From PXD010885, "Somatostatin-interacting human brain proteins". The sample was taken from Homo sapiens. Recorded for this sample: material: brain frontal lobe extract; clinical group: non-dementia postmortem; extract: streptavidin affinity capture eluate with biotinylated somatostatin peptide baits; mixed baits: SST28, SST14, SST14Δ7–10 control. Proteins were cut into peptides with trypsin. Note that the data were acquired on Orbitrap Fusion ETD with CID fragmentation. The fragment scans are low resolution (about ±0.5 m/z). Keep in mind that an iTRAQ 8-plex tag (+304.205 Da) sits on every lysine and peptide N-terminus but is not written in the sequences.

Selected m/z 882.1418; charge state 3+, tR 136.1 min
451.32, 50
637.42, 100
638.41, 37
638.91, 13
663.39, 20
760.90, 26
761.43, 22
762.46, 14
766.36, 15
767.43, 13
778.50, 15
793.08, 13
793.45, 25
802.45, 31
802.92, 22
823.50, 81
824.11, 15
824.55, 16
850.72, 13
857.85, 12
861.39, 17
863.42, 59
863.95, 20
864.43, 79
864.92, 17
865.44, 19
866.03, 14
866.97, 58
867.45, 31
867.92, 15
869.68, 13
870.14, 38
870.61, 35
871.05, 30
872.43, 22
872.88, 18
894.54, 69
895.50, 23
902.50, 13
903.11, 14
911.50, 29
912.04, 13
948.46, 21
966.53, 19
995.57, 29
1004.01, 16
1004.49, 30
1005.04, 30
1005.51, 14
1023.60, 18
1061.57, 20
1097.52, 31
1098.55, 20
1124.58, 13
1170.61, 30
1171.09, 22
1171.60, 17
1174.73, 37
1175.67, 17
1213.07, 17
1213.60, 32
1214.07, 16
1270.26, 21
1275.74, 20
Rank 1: IN[Deamidated]TQWLLTSGTTEAN[Deamidated]AWK (prob. 0.55) or INTQ[Deamidated]WLLTSGTTEAN[Deamidated]AWK (prob. 0.40)
Protein match: Streptavidin (P22629) | Residues: 128-145 | Neutral mass: 2643.404 Da
Peak assignments (best match):
- 451.32: y1
- 637.42: y2
- 823.50: y4
- 894.54: y5
- 1023.60: y6
- 1124.58: y7
- 948.46: b5
- 1061.57: b6
- 1174.73: b7
- 1275.74: b8
- 760.90: b11²⁺
- 911.50: b14²⁺
- 1004.49: b16²⁺
- 1097.52: b17²⁺
- 802.45: b12-H2O²⁺
- 866.97: b13-H2O²⁺
- 902.50: b14-H2O²⁺
- 995.57: b16-H2O²⁺
- 638.41: y2+i
- 895.50: y5+i
- 1175.67: b7+i